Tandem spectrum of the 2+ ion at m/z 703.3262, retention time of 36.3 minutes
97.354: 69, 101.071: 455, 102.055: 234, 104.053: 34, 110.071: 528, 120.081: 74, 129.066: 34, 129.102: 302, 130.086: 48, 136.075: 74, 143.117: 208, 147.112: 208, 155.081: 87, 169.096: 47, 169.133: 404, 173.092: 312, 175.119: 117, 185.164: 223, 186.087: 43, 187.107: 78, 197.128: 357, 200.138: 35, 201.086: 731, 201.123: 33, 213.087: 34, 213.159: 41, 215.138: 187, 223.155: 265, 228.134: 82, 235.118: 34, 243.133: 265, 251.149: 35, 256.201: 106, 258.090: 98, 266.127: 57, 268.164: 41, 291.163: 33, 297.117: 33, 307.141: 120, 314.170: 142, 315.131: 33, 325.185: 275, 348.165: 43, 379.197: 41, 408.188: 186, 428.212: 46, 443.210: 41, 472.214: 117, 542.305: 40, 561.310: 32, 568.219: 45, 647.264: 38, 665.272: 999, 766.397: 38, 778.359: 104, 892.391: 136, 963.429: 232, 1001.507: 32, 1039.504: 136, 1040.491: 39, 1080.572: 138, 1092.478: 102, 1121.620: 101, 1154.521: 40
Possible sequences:
1. AELEANLPC[+57.0215]TC[+57.0215]K 99%
Modifications: carbamidomethylation on C9 and carbamidomethylation on C11 | Chemical formula: C57H96N16O21S2 | Calculated monoisotopic mass: 1404.6377 Da | Precursor error: +0.1 ppm | Intensity explained: 47% | Taxon: Homo sapiens
Peak annotations: 147.112 [y1]; 307.141 [y2]; 408.188 [y3]; 568.219 [y4]; 665.272 [y5]; 778.359 [y6]; 892.391 [y7]; 963.429 [y8]; 1092.478 [y9]; 201.086 [b2]; 314.170 [b3]; 443.210 [b4]; 129.102 [y1-H2O]; 130.086 [y1-NH3]; 647.264 [y5-H2O]; 173.092 [a2]; 297.117 [int(EAN-H2O)]; 315.131 [int(EAN)]; 325.185 [int(NLP)]; 428.212 [int(LEAN)]; 102.055 [E immonium]

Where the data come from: Species of origin: Homo sapiens. Note that fragmentation was by HCD.